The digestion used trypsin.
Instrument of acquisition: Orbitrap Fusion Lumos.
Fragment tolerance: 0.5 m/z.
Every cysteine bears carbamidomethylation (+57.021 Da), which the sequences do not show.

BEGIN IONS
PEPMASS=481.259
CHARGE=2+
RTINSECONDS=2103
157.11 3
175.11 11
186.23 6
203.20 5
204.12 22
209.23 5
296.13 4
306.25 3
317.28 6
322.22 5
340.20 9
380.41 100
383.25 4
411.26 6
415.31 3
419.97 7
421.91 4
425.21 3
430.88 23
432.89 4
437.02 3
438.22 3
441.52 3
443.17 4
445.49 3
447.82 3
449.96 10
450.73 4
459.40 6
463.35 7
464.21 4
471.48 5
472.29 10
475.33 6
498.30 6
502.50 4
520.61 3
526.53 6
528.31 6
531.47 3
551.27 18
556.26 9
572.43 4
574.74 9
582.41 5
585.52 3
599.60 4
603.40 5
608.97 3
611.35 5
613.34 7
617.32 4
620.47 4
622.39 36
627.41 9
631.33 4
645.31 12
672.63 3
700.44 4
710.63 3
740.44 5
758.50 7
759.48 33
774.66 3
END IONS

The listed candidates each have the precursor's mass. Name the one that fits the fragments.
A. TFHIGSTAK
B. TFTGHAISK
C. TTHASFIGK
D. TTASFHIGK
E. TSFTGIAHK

Selected: C, TTHASFIGK.

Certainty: almost certain, 99%
Interpreted peaks:
380.41: y7^2
622.39: y6
759.48: y7
430.88: y8^2
204.12: y2
551.27: y5
645.31: b6
175.11: a2
472.29: parent-H2O^2
627.41: b6-H2O
340.20: b3
758.50: b7
411.26: b4
498.30: b5
317.28: y3
740.44: b7-H2O
322.22: b3-H2O
203.20: b2
383.25: a4